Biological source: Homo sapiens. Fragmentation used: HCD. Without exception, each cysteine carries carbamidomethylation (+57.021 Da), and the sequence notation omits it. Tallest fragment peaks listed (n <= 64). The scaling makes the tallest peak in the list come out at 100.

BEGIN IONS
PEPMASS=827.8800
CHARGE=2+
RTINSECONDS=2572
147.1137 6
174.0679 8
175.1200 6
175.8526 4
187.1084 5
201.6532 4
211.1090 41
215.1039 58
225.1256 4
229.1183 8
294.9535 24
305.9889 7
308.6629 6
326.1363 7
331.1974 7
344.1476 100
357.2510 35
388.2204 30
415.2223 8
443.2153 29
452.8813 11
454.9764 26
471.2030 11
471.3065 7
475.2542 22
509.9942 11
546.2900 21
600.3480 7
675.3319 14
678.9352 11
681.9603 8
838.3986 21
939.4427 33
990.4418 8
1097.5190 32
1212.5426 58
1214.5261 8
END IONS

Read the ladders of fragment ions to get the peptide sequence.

The precursor is at m/z 827.8800, its charge is 2+, and its neutral mass is 1653.745 Da.

y ladder, read from the C-terminal end, beginning with water plus a proton (19.018):
y1 147.1137: +128.0959 = K
y3 331.1974: +184.0837 = possibly P + S (order not shown)
y4 388.2204: +57.0230 = G
y5 475.2542: +87.0338 = S
y6 546.2900: +71.0358 = A
y7 675.3319: +129.0419 = E
y8 838.3986: +163.0667 = Y
y9 939.4427: +101.0441 = T
y11 1097.5190: +158.0763 = possibly A + S, or G + T (order not shown)
y12 1212.5426: +115.0236 = D
From the last y ion to the intact peptide (MH+): 442.21 = a stretch that the mass alone does not identify

b series, read from the N-terminus, beginning at a proton (1.007):
b2 229.1183: +228.1110 = possibly D + L/I, or E + V, or M + P (order not shown)
b3 344.1476: +115.0293 = D
b4 443.2153: +99.0677 = V

Putting the steps together: {228.1110}DVD{158.0763}TYEASG{184.0837}K. This is not a full sequence.

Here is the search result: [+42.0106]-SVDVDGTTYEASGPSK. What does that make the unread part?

The gap of 228.1110 is [+42.0106]-SV, calculated 228.111.
The gap of 158.0763 is GT, calculated 158.069.
The gap of 184.0837 is PS, calculated 184.085.
Total: 1653.737 Da calculated, 1653.745 Da from the precursor.

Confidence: confident, 99%
Marked peaks: 147.11 is y1, 187.11 is internal VD-28, 211.11 is b2-18, 215.10 is internal VD, 229.12 is b2, 326.14 is b3-18, 331.20 is y3, 344.15 is b3, 388.22 is y4, 415.22 is a4, 443.22 is b4, 475.25 is y5, 546.29 is y6, 675.33 is y7, 838.40 is y8, 939.44 is y9, 1097.52 is y11, 1212.54 is y12